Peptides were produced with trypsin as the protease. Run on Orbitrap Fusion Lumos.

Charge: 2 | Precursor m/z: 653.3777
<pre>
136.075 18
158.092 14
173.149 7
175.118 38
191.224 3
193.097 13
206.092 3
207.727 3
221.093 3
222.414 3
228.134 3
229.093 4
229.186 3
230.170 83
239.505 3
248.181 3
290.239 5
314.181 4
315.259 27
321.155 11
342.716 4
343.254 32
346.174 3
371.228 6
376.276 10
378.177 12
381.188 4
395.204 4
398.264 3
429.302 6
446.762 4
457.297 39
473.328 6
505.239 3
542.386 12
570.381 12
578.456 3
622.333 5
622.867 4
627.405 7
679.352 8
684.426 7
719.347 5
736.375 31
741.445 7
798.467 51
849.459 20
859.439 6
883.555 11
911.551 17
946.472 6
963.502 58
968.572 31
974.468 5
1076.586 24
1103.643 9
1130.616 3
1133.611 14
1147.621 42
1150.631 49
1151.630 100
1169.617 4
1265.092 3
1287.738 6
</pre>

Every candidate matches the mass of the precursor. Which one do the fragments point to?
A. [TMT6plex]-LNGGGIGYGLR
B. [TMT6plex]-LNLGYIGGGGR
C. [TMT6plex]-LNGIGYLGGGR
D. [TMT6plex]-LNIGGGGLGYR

D, that is, [TMT6plex]-LNIGGGGLGYR. b and y ions matched to peaks: 7 for A, 9 for B, 9 for C and 16 for D.

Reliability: 99%
Fragment annotation:
m/z 175.118: y1
m/z 395.204: y3
m/z 622.333: y6
m/z 679.352: y7
m/z 736.375: y8
m/z 849.459: y9
m/z 963.502: y10
m/z 343.254: b1
m/z 457.297: b2
m/z 570.381: b3
m/z 627.405: b4
m/z 684.426: b5
m/z 741.445: b6
m/z 798.467: b7
m/z 911.551: b8
m/z 968.572: b9
m/z 158.092: y1-NH3
m/z 321.155: y2-NH3
m/z 378.177: y3-NH3
m/z 719.347: y8-NH3
m/z 946.472: y10-NH3
m/z 315.259: a1
m/z 429.302: a2
m/z 542.386: a3
m/z 883.555: a8
m/z 193.097: int. GY-CO
m/z 221.093: int. GY
m/z 228.134: int. NI
m/z 229.093: int. GGGG
m/z 136.075: immonium Y
m/z 230.170: whole tag